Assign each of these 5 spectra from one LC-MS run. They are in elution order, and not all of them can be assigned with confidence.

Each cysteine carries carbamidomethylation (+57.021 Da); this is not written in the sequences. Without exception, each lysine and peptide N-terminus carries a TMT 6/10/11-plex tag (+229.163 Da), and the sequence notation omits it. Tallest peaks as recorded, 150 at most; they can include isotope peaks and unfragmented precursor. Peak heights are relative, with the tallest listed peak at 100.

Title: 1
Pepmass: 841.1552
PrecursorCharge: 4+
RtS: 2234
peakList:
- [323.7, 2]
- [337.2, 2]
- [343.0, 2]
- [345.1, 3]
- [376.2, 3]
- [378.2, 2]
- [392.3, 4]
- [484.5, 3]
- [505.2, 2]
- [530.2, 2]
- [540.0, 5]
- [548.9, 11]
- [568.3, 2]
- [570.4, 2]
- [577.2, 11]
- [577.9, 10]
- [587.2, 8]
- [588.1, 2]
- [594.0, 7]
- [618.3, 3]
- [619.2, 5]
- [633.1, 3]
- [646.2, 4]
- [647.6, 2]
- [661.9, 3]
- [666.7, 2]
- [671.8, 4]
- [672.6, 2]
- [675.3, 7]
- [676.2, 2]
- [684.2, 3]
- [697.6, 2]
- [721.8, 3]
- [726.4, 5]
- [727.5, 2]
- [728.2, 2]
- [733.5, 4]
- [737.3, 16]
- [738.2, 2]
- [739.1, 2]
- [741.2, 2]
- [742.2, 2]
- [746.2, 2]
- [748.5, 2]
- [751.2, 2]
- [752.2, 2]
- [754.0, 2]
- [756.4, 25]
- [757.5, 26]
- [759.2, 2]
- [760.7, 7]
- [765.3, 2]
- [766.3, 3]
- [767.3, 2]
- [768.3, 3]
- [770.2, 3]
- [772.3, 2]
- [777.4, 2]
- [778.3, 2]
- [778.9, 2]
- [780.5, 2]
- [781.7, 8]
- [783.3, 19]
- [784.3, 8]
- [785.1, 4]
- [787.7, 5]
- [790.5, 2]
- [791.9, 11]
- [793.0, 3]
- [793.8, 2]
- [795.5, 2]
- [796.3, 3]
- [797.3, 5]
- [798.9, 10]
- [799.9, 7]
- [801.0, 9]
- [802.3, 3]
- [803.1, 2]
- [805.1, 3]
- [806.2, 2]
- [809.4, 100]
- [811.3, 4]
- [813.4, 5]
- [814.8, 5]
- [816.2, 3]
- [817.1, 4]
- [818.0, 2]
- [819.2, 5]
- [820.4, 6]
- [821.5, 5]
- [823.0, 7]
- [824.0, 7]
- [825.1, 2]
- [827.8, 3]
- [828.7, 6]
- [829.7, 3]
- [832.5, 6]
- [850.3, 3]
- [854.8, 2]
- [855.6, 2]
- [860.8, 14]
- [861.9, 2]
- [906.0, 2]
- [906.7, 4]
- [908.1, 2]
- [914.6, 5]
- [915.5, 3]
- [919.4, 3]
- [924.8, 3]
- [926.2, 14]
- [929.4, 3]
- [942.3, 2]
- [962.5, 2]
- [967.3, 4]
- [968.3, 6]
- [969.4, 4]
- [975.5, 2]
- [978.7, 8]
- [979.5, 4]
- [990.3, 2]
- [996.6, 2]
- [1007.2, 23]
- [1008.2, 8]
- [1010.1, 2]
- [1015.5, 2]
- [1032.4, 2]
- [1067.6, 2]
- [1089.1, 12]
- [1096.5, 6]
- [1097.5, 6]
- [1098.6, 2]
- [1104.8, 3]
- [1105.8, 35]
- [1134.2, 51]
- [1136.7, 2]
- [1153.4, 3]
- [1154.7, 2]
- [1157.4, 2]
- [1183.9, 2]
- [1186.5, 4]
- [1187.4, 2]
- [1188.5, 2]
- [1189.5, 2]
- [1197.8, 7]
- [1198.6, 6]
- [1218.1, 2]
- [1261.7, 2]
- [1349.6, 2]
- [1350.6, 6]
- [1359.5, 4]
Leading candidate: GDQGPVGQQGPVGQEGEP(ox)GRP(ox)GSP(ox)GLP(ox)GMP(ox)GR
P(correct): 0.50
Competing matches: GDQGPVGQQGPVGQEGEP(ox)GRP(ox)GSP(ox)GLPGM(ox)P(ox)GR [0.10]; GDQGPVGQQGPVGQEGEP(ox)GRP(ox)GSP(ox)GLP(ox)GM(ox)PGR [0.05]; GDQGPVGQQGPVGQEGEP(ox)GRP(ox)GSPGLP(ox)GM(ox)P(ox)GR [0.05]
The doubt is over which residue is modified.
Peak assignments under the best match:
  929.4 y(9)
  1186.5 y(12)
  1007.2 y(20) 2+
  737.3 y(22) 3+
  756.4 y(23) 3+
  798.9 y(24) 3+
  587.2 b(4)
  783.3 b(6)
  1096.5 b(9)
  548.9 b(9) 2+
  577.2 b(10) 2+
  860.8 b(16) 2+ or y(26) 3+
  588.1 b(4) isotope
  784.3 b(6) isotope
  1187.4 y(12) isotope

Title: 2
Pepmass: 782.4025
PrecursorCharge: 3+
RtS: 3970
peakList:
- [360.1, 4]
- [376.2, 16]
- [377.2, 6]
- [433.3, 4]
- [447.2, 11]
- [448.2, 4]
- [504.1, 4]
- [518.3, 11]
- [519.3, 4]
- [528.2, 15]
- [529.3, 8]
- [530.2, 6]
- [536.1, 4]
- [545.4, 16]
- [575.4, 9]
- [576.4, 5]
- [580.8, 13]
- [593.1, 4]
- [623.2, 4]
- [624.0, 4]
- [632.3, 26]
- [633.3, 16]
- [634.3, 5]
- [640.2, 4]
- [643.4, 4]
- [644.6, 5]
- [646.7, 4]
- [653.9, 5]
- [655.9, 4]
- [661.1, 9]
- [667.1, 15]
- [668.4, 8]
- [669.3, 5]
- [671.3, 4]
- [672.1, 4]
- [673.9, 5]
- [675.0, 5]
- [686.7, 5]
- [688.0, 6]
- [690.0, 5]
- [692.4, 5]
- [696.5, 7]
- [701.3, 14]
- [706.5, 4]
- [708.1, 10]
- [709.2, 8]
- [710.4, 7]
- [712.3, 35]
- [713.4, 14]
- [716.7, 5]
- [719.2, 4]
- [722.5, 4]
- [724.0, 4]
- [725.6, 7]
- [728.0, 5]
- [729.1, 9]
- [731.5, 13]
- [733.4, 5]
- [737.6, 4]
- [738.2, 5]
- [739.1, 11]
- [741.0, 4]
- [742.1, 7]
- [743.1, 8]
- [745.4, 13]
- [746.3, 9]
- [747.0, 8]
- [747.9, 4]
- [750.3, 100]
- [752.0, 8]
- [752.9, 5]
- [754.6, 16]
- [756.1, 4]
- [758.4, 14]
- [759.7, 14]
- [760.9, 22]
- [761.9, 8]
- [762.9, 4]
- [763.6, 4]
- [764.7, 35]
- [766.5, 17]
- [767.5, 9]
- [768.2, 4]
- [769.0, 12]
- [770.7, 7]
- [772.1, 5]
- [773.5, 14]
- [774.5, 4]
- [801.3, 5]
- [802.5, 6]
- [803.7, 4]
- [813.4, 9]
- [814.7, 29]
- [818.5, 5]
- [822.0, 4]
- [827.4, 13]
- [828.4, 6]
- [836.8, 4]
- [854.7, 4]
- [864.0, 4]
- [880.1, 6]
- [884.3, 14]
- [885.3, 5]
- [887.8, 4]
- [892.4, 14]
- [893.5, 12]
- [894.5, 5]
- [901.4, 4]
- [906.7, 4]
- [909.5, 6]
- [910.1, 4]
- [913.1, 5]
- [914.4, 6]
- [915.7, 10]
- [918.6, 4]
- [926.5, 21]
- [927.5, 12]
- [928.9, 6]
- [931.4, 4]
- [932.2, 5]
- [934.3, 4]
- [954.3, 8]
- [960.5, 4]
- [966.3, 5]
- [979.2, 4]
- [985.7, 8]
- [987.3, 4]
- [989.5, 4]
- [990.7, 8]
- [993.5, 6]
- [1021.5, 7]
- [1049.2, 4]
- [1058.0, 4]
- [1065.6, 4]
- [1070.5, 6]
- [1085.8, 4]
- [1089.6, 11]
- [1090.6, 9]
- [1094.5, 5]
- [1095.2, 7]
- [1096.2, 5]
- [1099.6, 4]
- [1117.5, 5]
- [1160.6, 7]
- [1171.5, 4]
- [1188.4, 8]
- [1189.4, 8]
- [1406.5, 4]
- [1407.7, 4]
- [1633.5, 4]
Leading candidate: SVNIVALYADGEGDPSPAQGR
P(correct): 0.99
Competing matches: none
Peak assignments:
  360.1 y(3)
  528.2 y(5)
  712.3 y(7)
  827.4 y(8)
  884.3 y(9)
  813.4 b(6)
  926.5 b(7)
  1089.6 b(8)
  1160.6 b(9)
  580.8 b(9) 2+
  667.1 b(11) 2+
  731.5 b(12) 2+
  759.7 b(13) 2+
  701.3 y(14)-H2O 2+
  713.4 y(7) isotope
  828.4 y(8) isotope
  885.3 y(9) isotope
  927.5 b(7) isotope
  1090.6 b(8) isotope

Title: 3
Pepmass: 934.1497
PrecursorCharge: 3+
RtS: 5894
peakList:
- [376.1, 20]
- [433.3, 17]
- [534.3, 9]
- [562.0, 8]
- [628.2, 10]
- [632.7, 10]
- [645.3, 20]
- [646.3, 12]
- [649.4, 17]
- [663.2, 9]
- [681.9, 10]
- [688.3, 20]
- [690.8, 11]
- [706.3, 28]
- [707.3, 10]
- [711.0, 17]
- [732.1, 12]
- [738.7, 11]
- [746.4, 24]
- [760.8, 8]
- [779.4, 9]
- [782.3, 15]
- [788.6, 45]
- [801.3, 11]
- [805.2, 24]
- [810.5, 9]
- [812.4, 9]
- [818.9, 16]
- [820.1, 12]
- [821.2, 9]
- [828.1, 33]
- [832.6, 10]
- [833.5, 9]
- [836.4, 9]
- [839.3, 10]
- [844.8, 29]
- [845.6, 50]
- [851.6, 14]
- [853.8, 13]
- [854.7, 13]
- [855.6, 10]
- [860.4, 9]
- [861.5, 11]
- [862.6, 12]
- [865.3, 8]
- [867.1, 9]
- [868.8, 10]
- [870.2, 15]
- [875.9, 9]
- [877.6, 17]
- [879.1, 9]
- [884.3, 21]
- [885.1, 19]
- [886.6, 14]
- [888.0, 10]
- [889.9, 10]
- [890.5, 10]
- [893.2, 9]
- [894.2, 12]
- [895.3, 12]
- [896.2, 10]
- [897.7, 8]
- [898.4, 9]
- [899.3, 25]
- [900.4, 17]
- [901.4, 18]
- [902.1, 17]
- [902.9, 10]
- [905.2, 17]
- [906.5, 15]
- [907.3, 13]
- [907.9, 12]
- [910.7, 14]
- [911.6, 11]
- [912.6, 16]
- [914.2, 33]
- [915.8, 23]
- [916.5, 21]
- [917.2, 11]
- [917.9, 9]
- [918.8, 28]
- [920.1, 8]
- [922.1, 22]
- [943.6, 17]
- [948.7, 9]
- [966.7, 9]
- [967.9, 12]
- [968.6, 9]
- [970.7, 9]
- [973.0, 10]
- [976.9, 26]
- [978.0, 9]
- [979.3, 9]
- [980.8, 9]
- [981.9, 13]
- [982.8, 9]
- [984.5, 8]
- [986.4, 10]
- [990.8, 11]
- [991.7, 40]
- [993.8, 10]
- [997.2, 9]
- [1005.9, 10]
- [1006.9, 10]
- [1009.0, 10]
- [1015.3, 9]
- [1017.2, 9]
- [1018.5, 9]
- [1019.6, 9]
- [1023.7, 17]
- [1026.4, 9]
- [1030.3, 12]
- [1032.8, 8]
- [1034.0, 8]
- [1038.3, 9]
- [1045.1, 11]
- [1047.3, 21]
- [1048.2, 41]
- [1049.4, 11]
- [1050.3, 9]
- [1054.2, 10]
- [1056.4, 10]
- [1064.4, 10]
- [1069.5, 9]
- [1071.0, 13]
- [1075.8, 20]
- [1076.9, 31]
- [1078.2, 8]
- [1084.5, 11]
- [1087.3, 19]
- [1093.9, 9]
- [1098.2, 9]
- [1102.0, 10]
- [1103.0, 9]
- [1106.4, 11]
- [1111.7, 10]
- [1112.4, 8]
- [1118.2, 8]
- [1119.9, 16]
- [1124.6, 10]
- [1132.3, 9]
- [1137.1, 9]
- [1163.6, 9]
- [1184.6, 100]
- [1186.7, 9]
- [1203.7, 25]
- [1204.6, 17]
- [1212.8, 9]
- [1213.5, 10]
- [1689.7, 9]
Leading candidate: FQNYLTM(ox)DGFLLYELGDTGK with an M+1 precursor
P(correct): 0.70
Competing matches: none
Peak assignments:
  433.3 y(2)
  534.3 y(3)
  649.4 y(4)
  706.3 y(5)
  948.7 y(7)
  1111.7 y(8)
  782.3 b(4)
  732.1 b(10) 2+
  788.6 b(11) 2+
  707.3 y(5) isotope

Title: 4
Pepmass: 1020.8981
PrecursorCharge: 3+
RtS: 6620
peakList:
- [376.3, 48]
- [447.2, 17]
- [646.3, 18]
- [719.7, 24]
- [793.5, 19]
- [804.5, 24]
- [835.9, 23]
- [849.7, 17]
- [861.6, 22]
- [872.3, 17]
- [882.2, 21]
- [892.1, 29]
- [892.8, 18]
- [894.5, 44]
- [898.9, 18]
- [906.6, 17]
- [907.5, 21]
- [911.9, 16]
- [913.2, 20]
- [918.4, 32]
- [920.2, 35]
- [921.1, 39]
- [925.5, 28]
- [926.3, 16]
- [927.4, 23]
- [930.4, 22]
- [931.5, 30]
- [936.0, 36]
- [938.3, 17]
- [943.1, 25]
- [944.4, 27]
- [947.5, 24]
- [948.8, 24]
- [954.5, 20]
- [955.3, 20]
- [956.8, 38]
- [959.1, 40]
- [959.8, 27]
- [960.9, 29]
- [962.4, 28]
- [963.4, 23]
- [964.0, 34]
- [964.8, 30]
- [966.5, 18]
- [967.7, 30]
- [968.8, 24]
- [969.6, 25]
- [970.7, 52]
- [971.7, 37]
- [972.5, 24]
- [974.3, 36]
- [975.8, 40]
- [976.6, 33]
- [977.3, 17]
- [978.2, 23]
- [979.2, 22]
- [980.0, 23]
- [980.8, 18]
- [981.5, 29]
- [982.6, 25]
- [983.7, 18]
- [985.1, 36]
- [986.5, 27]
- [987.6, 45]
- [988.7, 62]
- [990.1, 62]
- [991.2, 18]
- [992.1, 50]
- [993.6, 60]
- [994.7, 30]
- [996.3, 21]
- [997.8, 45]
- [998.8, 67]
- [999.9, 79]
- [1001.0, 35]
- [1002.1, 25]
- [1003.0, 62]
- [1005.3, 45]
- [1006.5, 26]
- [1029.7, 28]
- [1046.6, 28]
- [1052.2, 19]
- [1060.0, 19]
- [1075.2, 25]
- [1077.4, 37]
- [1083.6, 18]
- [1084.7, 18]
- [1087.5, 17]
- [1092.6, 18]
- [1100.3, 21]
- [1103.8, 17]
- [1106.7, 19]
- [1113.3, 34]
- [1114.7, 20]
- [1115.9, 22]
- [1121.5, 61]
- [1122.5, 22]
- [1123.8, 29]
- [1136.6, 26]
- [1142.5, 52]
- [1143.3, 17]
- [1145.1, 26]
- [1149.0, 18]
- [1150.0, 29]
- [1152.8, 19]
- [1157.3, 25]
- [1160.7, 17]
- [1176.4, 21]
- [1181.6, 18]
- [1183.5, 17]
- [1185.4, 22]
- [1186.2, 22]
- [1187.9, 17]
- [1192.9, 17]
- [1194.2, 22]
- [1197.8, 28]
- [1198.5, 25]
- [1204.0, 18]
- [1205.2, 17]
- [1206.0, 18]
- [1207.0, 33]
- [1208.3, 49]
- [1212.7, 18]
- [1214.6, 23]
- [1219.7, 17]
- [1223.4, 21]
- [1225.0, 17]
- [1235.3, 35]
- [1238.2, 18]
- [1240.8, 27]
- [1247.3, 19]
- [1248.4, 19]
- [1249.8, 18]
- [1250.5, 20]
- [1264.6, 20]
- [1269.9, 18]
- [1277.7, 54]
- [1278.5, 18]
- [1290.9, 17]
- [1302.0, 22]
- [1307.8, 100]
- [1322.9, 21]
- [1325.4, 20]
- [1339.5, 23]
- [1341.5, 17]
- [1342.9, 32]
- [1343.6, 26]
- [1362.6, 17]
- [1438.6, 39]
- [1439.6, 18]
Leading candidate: LDASYDLELLLGHLGVVDAFQQGK with an M+1 precursor
P(correct): 0.30
Competing matches: none
Peak assignments:
  376.3 y(1)
  907.5 y(6)
  1121.5 y(8)
  1277.7 y(10)
  849.7 y(14) 2+
  1083.6 y(18) 2+
  894.5 b(6)
  1136.6 b(8)
  1249.8 b(9)
  892.1 b(14) 2+
  1077.4 b(18) 2+
  1342.9 b(23) 2+
  1122.5 y(8) isotope

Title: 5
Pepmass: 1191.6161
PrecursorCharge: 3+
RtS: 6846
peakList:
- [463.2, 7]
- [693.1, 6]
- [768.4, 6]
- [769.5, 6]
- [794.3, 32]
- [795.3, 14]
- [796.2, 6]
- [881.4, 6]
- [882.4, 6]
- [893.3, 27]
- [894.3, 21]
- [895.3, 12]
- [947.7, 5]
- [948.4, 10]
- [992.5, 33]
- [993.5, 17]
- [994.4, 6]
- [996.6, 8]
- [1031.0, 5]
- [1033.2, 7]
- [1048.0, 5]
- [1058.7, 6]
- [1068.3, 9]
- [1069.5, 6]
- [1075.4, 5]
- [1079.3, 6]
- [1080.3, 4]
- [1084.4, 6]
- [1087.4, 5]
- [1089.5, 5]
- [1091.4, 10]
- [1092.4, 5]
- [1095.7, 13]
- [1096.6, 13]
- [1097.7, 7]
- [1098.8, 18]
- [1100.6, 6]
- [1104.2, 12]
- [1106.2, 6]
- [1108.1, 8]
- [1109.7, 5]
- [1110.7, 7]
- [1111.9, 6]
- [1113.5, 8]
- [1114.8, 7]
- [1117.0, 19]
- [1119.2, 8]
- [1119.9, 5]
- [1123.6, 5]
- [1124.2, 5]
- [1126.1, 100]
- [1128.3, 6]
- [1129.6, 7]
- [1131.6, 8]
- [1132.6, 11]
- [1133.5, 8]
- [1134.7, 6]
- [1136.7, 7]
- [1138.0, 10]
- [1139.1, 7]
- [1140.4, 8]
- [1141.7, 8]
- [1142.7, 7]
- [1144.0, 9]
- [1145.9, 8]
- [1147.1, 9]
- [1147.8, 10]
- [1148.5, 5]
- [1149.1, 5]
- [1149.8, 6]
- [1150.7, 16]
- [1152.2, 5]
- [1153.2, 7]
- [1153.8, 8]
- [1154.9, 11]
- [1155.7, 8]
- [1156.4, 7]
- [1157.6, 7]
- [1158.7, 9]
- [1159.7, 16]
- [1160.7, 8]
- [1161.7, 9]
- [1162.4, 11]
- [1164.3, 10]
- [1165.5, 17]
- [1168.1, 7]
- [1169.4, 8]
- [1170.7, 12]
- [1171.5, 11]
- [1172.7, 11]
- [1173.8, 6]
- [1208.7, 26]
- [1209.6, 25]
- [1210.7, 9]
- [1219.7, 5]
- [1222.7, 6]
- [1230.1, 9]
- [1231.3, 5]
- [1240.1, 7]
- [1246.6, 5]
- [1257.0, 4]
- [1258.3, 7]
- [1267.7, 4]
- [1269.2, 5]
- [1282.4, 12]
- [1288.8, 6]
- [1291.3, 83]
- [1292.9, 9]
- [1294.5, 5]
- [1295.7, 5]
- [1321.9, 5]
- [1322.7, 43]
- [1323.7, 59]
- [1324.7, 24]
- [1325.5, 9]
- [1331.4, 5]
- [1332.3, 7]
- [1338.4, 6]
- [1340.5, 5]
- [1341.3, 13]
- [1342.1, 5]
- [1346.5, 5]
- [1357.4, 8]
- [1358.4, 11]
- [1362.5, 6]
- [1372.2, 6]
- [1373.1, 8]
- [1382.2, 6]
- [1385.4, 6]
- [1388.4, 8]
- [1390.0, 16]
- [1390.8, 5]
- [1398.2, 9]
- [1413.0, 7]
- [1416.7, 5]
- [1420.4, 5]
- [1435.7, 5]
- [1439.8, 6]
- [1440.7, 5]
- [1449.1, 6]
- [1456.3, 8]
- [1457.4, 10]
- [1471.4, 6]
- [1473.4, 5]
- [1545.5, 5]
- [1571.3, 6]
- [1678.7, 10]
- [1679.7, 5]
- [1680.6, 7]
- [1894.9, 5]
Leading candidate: ALQLILDVLNPEESQDEDDNVVVTDDSK with an M+1 precursor
P(correct): 0.50
Competing matches: ALQLILDVLNPEESQDEDDN(deam)VVVTDDSK [0.30]; ALQLILDVLNPEESQ(deam)DEDDNVVVTDDSK [0.10]
A deamidated peptide is hard to tell from a heavier isotope of the unmodified one.
Peak assignments under the best match:
  463.2 y(2)
  794.3 y(5)
  893.3 y(6)
  992.5 y(7)
  1091.4 y(8)
  1435.7 y(11)
  1894.9 y(15)
  948.4 y(15) 2+
  768.4 b(5)
  996.6 b(7)
  1095.7 b(8)
  1208.7 b(9)
  1322.7 b(10)
  1390.0 b(23) 2+
  1230.1 y(20)-H2O 2+
  795.3 y(5) isotope
  993.5 y(7) isotope
  1092.4 y(8) isotope

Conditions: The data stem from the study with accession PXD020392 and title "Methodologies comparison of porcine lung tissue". Organism(s): Sus scrofa domesticus. Sample details: material: lung tissue; tmt mix: control and hydrogen sulfide inhalation lung samples; fraction: fraction 4. enzyme=trypsin. MS2 spectra: CID, acquired on Orbitrap Fusion Lumos. Fragment tolerance: 0.5 m/z.